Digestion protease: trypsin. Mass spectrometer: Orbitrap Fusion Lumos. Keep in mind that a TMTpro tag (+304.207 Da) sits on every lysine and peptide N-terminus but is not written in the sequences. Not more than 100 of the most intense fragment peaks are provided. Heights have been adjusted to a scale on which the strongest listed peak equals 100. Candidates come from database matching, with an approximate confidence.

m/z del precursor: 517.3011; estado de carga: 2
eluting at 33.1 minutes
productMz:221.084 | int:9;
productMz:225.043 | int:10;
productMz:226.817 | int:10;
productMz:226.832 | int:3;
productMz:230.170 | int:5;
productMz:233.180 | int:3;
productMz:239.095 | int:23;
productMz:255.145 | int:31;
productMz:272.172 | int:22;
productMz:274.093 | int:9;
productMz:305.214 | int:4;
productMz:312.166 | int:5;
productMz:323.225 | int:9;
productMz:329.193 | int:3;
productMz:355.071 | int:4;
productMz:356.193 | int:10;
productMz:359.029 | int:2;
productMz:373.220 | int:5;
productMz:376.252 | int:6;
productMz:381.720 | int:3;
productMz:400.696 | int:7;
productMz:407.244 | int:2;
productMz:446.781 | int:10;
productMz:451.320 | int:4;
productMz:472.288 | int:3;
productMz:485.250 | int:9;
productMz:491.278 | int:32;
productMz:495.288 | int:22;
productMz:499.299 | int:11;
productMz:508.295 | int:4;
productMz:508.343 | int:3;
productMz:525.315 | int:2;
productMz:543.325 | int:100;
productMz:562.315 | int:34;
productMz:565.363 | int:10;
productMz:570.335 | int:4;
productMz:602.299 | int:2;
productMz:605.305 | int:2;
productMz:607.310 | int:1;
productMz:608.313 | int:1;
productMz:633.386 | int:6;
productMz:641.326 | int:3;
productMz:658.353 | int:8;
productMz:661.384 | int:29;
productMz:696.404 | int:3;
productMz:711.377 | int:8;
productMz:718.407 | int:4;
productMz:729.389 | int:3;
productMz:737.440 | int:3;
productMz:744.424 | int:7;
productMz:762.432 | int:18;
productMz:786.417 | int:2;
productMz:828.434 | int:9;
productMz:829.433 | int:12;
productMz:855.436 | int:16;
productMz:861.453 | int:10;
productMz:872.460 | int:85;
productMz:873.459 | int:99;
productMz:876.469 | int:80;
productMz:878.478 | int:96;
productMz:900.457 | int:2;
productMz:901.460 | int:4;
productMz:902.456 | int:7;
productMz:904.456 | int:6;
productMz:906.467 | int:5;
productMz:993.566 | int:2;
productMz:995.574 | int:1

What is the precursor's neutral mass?
1032.588 Da, i.e. (m/z − 1.00728) × 2.

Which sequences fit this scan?
ADAVTPR 99%

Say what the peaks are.
y5 = 543.325 | b3 = 562.315 | b2 = 491.278 | y2-17 = 255.145 | b4 = 661.384 | y2 = 272.172 | b5 = 762.432 | y3-17 = 356.193 | y6 = 658.353 | b5-18 = 744.424 | b1 = 376.252 | a4 = 633.386 | y3 = 373.220 | cleaved tag = 305.214 | prec-18^2+ = 508.295 | y6-17 = 641.326 | y4 = 472.288 | y5-18 = 525.315

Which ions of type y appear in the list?
y2, y3, y4, y5 and y6.

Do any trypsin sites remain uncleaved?
There are none.

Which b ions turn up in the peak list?
b1, b2, b3, b4 and b5.